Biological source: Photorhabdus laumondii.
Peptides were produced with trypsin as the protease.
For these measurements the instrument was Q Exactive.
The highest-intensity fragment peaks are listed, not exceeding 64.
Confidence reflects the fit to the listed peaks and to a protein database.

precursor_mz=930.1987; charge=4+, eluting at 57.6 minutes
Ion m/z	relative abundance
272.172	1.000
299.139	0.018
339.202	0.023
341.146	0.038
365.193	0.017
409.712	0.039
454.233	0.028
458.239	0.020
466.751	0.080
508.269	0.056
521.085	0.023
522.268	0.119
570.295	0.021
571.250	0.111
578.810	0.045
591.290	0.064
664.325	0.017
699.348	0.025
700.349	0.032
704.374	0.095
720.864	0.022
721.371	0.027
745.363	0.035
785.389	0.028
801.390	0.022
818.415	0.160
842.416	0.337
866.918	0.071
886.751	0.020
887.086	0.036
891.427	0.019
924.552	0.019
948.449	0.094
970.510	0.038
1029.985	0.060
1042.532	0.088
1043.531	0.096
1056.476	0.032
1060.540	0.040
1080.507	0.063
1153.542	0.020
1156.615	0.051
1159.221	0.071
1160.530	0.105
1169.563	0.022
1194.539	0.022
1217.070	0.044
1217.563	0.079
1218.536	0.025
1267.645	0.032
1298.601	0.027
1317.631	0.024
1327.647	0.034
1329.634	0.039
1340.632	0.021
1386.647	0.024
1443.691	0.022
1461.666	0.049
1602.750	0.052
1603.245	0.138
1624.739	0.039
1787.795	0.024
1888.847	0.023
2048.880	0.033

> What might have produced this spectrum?
EIPNELHINPQLC(+57.02)TYYYEINNEKPPFNDPR (prob. 99%)

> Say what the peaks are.
y2+ 272.172
y6+ 745.363
y7+ 842.416
y8+ 970.510
y11+ 1327.647
y11++ 664.325
y12++ 720.864
y13++ 785.389
y14++ 866.918
y15++ 948.449
y16++ 1029.985
y17++ 1080.507
y18++ 1160.530
y19++ 1217.070
y21++ 1329.634
y21+++ 886.751
y22++ 1386.647
y28+++ 1159.221
b4+ 454.233
b9+ 1060.540
b9-H2O+ 1042.532
b9-NH3+ 1043.531
b9-NH3++ 522.268
b10-H2O++ 570.295
b11-H2O+ 1267.645
internal PQL 339.202
internal PNE 341.146
internal HIN 365.193
internal PPFND 571.250
internal PNELH 591.290
internal PNELHI 704.374
y12++ 13C 721.371
y21+++ 13C 887.086
y19++ 13C 1217.563

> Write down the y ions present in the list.
y2, y6, y7, y8, y11, y12, y13, y14, y15, y16, y17, y18, y19, y21, y22 and y28.